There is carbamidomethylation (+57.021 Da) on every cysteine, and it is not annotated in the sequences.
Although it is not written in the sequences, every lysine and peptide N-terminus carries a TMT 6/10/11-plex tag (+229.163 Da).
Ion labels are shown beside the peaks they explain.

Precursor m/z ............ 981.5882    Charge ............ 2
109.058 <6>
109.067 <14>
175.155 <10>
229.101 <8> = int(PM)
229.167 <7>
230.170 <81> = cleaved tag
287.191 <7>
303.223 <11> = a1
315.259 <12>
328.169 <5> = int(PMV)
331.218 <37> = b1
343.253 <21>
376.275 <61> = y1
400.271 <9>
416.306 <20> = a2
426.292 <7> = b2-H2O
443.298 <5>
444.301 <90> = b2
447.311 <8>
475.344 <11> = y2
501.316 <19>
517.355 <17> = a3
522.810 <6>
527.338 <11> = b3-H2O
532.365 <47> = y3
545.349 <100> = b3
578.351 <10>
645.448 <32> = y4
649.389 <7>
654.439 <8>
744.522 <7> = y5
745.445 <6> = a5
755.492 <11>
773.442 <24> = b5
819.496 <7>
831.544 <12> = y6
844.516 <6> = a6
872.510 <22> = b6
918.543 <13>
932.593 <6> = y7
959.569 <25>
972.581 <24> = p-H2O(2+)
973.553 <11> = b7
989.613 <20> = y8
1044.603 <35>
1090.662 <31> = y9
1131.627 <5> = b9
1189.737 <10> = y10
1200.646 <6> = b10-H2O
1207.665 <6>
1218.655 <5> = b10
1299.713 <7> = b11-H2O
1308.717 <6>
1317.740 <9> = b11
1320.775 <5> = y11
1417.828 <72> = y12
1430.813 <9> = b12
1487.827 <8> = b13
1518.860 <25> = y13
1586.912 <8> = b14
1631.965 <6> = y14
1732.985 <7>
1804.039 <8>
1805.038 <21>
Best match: TLTPMVTGTSVLGVK (prob. 99%)
Elemental formula: C82[13C]8H158N18[15N]2O25S | Mass error: -0.9 ppm | Bond coverage: 14 of 14 | Source protein: Proteasome subunit beta (PSMB4, A0A8V1ABH8) | Position in protein: 40-54 | Protein's organism: Gallus gallus | Measured neutral mass: 1961.162 Da | Stretches of unproven order: none

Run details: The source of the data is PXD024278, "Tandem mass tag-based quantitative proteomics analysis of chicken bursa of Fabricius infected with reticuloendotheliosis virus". Material from Gallus gallus was analysed. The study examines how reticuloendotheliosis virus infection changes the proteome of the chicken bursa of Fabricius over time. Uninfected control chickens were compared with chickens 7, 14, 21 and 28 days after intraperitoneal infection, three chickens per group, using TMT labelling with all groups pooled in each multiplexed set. Experimental condition: strain: specific-pathogen-free chicken; material: bursa of Fabricius; fraction: 8. The peptides come from proteins digested with trypsin. Fragment spectra were generated by HCD and measured on Q Exactive Plus.